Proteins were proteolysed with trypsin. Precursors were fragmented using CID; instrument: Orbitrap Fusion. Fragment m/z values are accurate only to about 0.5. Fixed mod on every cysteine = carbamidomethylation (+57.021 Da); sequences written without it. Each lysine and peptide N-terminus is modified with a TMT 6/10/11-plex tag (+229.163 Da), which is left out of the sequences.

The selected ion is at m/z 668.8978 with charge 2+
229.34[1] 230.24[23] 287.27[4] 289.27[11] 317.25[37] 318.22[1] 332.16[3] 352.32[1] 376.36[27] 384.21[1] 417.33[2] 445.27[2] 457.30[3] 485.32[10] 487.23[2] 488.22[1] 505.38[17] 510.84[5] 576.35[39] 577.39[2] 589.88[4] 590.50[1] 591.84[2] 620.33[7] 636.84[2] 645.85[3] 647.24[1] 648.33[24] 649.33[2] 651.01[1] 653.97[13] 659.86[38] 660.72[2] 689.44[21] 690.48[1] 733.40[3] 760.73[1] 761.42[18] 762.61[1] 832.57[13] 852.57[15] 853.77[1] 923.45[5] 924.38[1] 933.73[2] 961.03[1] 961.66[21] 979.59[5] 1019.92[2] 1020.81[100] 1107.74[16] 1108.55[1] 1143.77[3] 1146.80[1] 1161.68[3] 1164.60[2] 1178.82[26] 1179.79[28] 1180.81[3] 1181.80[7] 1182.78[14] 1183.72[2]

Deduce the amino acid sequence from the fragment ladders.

The precursor has m/z 668.8978 and charge 2+, which gives a neutral mass of 1335.781 Da.

From a start of water plus a proton (19.018), the y ions read from the C-terminal end:
y1 376.36: +357.34 = K(+229.16)
y2 505.38: +129.02 = E
y3 576.35: +70.97 = A
y4 689.44: +113.09 = L/I
y5 852.57: +163.13 = Y
y6 923.45: +70.88 = A
y7 1020.81: +97.36 = P
MH+ minus the last y ion: 315.98 = S with the terminal +229.16

b series from the N-terminal end, starting value H+ (1.007):
b1 317.25: +316.24 = S with the terminal +229.16
b3 485.32: +168.07 = a gap (could be A + P, in either order)
b4 648.33: +163.01 = Y
b5 761.42: +113.09 = L/I
b6 832.57: +71.15 = A
b7 961.66: +129.09 = E
Remaining mass between the last b ion and MH+ - H2O: 357.12 = K(+229.16)

The peptide SPAYIAEK is the match, with a theoretical mass of 1335.780 Da. The ladders do not distinguish L from I.

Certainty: 99%
Assigned peaks: 376.36 = y1 | 505.38 = y2 | 576.35 = y3 | 689.44 = y4 | 852.57 = y5 | 923.45 = y6 | 1020.81 = y7 | 510.84 = y7^2 | 317.25 = b1 | 485.32 = b3 | 648.33 = b4 | 761.42 = b5 | 832.57 = b6 | 961.66 = b7 | 289.27 = a1 | 457.30 = a3 | 620.33 = a4 | 733.40 = a5 | 659.86 = precursor-H2O^2 | 577.39 = y3 M+1 | 649.33 = b4 M+1 | 690.48 = y4 M+1 | 762.61 = b5 M+1 | 924.38 = y6 M+1